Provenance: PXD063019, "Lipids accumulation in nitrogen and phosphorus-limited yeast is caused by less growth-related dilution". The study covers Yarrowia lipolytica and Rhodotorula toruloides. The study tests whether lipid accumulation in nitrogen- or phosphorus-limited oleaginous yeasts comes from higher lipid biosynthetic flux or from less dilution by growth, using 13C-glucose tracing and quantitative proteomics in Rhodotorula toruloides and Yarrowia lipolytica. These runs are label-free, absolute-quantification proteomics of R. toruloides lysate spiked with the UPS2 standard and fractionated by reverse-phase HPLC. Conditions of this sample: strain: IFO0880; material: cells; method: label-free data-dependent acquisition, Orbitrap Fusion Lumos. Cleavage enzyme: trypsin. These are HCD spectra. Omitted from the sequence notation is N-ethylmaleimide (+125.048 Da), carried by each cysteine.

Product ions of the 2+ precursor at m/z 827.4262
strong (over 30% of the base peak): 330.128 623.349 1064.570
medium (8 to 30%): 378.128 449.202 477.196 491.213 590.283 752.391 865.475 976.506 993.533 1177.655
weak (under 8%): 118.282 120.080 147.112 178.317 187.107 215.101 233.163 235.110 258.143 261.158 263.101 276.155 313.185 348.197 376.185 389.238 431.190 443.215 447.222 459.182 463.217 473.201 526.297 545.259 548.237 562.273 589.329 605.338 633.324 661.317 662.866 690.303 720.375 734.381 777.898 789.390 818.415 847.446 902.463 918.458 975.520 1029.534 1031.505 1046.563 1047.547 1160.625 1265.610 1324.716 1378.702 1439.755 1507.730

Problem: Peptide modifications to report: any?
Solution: No, there is none to report.

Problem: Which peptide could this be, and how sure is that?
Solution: VDDFIAQLEPHLEK (prob. 99%)

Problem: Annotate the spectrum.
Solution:
m/z 1064.570: y9
m/z 623.349: y5
m/z 330.128: b3
m/z 993.533: y8
m/z 865.475: y7
m/z 1177.655: y10
m/z 477.196: b4
m/z 449.202: a4
m/z 752.391: y6
m/z 491.213: internal DDFI
m/z 976.506: y8-NH3
m/z 378.128: internal DDF
m/z 590.283: b5
m/z 734.381: y6-H2O
m/z 376.185: internal DFI
m/z 389.238: y3
m/z 902.463: b8
m/z 263.101: internal DF
m/z 120.080: imm F
m/z 661.317: b6
m/z 215.101: b2
m/z 526.297: y4
m/z 975.520: y8-H2O
m/z 1031.505: b9
m/z 276.155: y2
m/z 720.375: y12++
m/z 258.143: y2-H2O
m/z 1324.716: y11
m/z 1046.563: y9-H2O
m/z 1378.702: b12
m/z 147.112: y1
m/z 1265.610: b11
m/z 589.329: y10++
m/z 662.866: y11++
m/z 1507.730: b13
m/z 233.163: internal FI-CO
m/z 1047.547: y9-NH3
m/z 447.222: internal DFIA
m/z 1439.755: y12
m/z 261.158: internal FI
m/z 777.898: y13++
m/z 605.338: y5-H2O
m/z 818.415: parent-H2O++
m/z 633.324: a6
m/z 187.107: a2
m/z 313.185: internal IAQ
m/z 459.182: b4-H2O
m/z 1160.625: y10-NH3

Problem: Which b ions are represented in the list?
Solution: b2, b3, b4, b5, b6, b8, b9, b11, b12 and b13.

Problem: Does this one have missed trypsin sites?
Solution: None.